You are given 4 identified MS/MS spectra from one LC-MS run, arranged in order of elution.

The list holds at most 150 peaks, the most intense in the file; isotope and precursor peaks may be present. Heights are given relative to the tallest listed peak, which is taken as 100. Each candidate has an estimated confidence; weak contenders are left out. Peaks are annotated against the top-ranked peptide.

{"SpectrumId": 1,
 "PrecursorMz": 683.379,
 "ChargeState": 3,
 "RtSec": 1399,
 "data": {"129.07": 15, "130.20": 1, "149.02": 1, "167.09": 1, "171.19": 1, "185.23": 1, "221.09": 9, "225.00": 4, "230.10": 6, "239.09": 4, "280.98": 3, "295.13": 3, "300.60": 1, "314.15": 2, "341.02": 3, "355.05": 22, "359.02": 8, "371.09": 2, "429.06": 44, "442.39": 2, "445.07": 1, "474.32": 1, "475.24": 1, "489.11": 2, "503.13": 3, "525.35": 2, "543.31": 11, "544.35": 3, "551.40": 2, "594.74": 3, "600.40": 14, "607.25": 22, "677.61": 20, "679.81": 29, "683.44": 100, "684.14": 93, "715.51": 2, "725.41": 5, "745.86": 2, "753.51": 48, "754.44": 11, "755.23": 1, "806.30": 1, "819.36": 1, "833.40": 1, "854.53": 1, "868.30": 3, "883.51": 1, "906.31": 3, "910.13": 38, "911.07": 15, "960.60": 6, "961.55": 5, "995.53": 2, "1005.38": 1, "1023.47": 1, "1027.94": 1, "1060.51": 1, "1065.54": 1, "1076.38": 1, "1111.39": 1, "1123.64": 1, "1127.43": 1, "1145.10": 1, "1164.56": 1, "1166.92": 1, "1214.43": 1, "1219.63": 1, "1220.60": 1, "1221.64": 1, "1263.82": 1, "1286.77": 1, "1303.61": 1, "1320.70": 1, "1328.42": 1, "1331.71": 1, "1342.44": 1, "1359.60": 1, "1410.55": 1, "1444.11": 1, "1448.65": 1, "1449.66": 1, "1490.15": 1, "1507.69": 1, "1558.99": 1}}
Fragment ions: 167.09 is y3++; 600.40 is y6+; 300.60 is y6++; 715.51 is y7+; 883.51 is y9+; 442.39 is y9++; 753.51 is y14++; 910.13 is y17++; 607.25 is y17+++; 960.60 is y18++; 230.10 is b2+; 543.31 is b5+; 525.35 is b5-H2O+; 677.61 is prec-H2O+++; 544.35 is b5+ isotope
Rank 1: KTPTDPRLQKPADPVAASR (0.90)
Chemical formula: C88H150N28O28
Order not fixed by the main ion series: P3-D5, P6-K10, P11-A12, P14-A16, A17-R19

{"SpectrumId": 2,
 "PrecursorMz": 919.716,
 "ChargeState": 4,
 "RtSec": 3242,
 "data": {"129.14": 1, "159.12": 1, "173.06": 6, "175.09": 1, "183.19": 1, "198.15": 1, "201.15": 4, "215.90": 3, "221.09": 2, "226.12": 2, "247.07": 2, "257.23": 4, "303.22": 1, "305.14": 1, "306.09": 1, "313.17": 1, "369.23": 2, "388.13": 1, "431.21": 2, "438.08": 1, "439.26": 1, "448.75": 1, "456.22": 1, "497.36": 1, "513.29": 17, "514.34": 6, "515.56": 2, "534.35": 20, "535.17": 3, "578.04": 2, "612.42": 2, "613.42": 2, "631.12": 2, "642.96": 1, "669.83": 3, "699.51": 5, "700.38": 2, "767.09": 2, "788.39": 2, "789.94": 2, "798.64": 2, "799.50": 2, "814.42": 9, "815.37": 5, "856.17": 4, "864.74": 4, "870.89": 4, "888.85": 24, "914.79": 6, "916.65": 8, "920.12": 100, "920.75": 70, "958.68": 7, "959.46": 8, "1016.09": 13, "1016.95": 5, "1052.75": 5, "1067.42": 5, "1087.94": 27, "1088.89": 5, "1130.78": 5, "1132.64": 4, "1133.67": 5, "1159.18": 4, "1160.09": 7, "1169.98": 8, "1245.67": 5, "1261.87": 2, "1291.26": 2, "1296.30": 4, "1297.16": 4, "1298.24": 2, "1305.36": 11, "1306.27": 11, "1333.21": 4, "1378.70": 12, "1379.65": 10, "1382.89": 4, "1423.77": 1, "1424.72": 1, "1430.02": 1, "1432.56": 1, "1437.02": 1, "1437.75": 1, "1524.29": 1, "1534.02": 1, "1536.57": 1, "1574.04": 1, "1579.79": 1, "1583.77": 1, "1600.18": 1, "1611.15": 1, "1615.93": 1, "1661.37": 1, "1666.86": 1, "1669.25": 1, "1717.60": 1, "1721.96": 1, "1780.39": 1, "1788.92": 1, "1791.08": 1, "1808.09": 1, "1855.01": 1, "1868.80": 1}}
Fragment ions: 175.09 is y1+; 303.22 is y2+; 513.29 is y4+; 257.23 is y4++; 612.42 is y5+; 699.51 is y6+; 814.42 is y7+; 1067.42 is y10+; 534.35 is y10++; 578.04 is y11++; 669.83 is y13++; 1855.01 is y18+; 856.17 is y25+++; 888.85 is y26+++; 958.68 is y28+++; 1016.09 is y30+++; 201.15 is b2+; 631.12 is b6+; 1169.98 is b23++; 1261.87 is b25++; 1305.36 is b26++; 183.19 is b2-H2O+; 1296.30 is b26-H2O++; 173.06 is a2+; 388.13 is a4+; 1087.94 is y32+++ or b33+++; 514.34 is y4+ isotope; 700.38 is y6+ isotope; 815.37 is y7+ isotope
Rank 1: SLSQSQGDPLPPAHTGTFRTSTAPSSPGVDSVPLQR (0.99)
Chemical formula: C157H251N47O55
Order not fixed by the main ion series: S1-L2, S3-Q6, G7-D8, P9-L10, P12-F18, R19-A23, P24-S25, P27-V29, P33-L34

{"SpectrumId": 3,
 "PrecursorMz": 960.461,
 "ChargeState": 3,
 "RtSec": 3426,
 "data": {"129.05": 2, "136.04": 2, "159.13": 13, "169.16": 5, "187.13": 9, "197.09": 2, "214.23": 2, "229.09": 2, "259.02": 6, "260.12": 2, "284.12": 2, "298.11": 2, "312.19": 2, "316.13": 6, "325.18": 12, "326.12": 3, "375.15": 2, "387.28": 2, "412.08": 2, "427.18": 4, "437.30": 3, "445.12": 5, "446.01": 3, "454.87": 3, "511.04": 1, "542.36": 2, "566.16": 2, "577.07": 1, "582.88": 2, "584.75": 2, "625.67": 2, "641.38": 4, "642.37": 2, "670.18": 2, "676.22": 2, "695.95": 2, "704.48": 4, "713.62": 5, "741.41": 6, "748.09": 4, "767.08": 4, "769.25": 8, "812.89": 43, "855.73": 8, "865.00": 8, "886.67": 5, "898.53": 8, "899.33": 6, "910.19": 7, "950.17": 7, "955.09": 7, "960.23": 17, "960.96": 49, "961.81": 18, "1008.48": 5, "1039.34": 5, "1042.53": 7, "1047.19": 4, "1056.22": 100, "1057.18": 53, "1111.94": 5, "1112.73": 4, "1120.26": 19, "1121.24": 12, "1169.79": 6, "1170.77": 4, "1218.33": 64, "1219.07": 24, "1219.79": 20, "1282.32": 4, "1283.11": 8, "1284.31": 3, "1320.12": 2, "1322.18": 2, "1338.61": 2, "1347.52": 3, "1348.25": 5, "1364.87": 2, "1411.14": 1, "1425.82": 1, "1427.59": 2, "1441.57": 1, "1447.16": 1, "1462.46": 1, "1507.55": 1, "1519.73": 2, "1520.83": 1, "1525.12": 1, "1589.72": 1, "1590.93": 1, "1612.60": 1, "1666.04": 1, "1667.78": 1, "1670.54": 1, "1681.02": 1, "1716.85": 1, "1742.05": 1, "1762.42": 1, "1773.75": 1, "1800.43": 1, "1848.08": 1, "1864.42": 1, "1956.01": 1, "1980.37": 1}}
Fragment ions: 375.15 is y3+; 1056.22 is y21++; 704.48 is y21+++; 1120.26 is y22++; 1169.79 is y23++; 1218.33 is y24++; 812.89 is y24+++; 855.73 is y25+++; 1347.52 is y26++; 898.53 is y26+++; 187.13 is b2+; 316.13 is b3+; 445.12 is b4+; 641.38 is b6+; 769.25 is b7+; 1338.61 is b14+; 1047.19 is y21-H2O++; 169.16 is b2-H2O+; 427.18 is b4-H2O+; 159.13 is a2+
Rank 1: SVEEPVQPGGTGLSDSRTLSSSSMDLSR (0.90)
Chemical formula: C116H195N35O48S
Order not fixed by the main ion series: S1-V2, P8-S14, D15-D25, L26-R28

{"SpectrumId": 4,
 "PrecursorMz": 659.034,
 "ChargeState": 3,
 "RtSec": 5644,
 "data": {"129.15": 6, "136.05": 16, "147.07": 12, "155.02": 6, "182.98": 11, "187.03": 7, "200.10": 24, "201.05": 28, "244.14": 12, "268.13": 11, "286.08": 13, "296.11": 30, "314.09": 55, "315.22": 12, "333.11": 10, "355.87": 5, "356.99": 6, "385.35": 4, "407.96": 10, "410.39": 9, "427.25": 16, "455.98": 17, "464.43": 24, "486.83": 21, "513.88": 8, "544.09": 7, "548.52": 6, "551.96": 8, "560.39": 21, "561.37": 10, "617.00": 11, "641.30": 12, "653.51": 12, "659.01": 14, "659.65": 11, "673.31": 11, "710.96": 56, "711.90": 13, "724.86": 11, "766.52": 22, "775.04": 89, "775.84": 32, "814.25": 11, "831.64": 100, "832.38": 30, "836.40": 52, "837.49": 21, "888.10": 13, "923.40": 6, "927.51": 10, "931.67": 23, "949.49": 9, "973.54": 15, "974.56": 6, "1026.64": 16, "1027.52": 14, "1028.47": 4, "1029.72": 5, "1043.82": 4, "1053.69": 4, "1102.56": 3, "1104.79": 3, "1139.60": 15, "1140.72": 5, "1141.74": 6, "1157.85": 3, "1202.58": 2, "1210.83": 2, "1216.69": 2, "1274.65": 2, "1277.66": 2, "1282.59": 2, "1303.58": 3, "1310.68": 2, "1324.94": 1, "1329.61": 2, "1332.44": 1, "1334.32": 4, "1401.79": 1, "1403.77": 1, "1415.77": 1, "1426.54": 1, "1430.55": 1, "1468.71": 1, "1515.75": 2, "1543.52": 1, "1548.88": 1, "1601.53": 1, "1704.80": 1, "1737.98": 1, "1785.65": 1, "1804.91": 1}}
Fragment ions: 147.07 is y1+; 333.11 is y3+; 560.39 is y5+; 673.31 is y6+; 836.40 is y7+; 949.49 is y8+; 710.96 is y12++; 1548.88 is y13+; 775.04 is y13++; 831.64 is y14++; 888.10 is y15++; 931.67 is y16++; 201.05 is b2+; 314.09 is b3+; 427.25 is b4+; 927.51 is b8+; 464.43 is b8++; 1026.64 is b9+; 513.88 is b9++; 1139.60 is b10+; 1415.77 is b12+; 129.15 is y1-H2O+; 182.98 is b2-H2O+; 296.11 is b3-H2O+; 286.08 is a3+; 136.05 is immonium Y; 561.37 is y5+ isotope; 837.49 is y7+ isotope; 1027.52 is b9+ isotope; 1140.72 is b10+ isotope
Rank 1: (ac)-ASLLQSERVLYLVQGEK (0.99)
Chemical formula: C88H147N23O28
Order not fixed by the main ion series: S6-R8, V13-Q14, G15-E16

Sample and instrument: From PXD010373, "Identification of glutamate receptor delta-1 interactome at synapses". Sample: Mus musculus. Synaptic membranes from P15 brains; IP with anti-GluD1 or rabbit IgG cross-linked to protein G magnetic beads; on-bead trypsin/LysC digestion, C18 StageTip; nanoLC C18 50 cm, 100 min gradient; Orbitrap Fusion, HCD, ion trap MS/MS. Sample details: strain: Swiss; material: brain synaptic membrane fraction; time: postnatal day 15; extract: immunoprecipitation, on-bead tryptic digest. The sample was digested using trypsin. Recorded with HCD fragmentation (instrument: Orbitrap Fusion Lumos). Fragment tolerance: 0.5 m/z.